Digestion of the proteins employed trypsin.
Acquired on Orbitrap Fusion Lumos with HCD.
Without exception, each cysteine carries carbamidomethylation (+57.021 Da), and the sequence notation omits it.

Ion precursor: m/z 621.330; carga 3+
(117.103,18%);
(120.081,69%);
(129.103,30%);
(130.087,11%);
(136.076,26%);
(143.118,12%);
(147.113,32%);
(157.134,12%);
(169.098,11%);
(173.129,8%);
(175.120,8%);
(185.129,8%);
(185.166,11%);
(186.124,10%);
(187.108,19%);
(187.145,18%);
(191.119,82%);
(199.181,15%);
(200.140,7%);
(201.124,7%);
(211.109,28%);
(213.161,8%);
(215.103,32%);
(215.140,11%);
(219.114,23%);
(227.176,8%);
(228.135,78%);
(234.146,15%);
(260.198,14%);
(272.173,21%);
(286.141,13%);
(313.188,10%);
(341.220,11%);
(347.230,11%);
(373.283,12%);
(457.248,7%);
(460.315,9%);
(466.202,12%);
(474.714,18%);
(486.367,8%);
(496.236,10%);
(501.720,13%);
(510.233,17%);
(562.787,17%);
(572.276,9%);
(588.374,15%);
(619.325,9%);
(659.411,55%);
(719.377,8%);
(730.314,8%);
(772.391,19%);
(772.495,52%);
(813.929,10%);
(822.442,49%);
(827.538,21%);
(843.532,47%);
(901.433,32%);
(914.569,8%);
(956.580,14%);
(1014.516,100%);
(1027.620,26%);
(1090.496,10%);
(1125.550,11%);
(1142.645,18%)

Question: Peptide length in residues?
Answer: Peptide length = 18 residues.

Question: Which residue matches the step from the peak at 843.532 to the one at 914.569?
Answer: A difference of 71.037 is observed; it matches alanine (A), residue mass 71.037.

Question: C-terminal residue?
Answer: Residue: lysine (K).

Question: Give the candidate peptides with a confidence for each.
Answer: AFGNDKSNNAALAQILSK (near certain, 99%)

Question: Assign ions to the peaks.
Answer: 120.081 = imm F | 129.103 = y1-H2O | 130.087 = y1-NH3 | 147.113 = y1 | 157.134 = internal-AL-CO | 173.129 = internal-LS-CO | 185.129 = internal-AL | 191.119 = a2 | 199.181 = internal-IL-CO | 201.124 = internal-LS | 219.114 = b2 | 227.176 = internal-IL | 234.146 = y2 | 313.188 = internal-LAQ | 347.230 = y3 | 460.315 = y4 | 466.202 = b9-NH3++ | 474.714 = b9++ | 501.720 = b10-NH3++ | 510.233 = b10++ | 588.374 = y5 | 659.411 = y6 | 772.495 = y7 | 813.929 = y16-NH3++ | 822.442 = y16++ | 843.532 = y8 | 914.569 = y9 | 1090.496 = b11

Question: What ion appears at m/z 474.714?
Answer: The ion at m/z 474.714 is b9++, corresponding to the first 9 residues (AFGNDKSNN), charge 2+.

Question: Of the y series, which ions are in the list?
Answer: y1, y2, y3, y4, y5, y6, y7, y8, y9 and y16.

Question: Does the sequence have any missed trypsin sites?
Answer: Uncut after K6; total 1.